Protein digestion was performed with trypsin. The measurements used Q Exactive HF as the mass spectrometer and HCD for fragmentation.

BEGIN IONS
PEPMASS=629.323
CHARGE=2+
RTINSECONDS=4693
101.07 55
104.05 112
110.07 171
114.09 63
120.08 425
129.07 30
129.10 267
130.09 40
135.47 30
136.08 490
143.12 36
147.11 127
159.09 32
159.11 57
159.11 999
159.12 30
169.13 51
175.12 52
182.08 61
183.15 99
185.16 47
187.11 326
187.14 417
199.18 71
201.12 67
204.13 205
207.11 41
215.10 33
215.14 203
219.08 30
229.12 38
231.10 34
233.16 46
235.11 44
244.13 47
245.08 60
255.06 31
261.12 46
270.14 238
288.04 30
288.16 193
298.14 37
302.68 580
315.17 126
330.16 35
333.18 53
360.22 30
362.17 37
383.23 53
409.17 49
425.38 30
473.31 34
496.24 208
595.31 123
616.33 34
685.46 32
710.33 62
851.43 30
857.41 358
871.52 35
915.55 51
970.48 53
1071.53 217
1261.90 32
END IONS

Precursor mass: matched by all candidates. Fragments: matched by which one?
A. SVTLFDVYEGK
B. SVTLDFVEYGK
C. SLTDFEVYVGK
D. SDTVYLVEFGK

A.

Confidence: 0.99
Assigned peaks: 159.11: a2+ | 136.08: immonium Y | 120.08: immonium F | 187.14: int TL-CO | 857.41: y7+ | 187.11: b2+ | 129.10: y1-H2O+ | 270.14: b3-H2O+ | 1071.53: y9+ | 496.24: y4+ | 204.13: y2+ | 215.14: int TL | 288.16: b3+ | 147.11: y1+ | 315.17: y3-H2O+ | 595.31: y5+ | 201.12: int VT | 710.33: y6+ | 383.23: b4-H2O+ | 970.48: y8+ | 333.18: y3+ | 130.09: y1-NH3+ | 362.17: int FDV | 215.10: int DV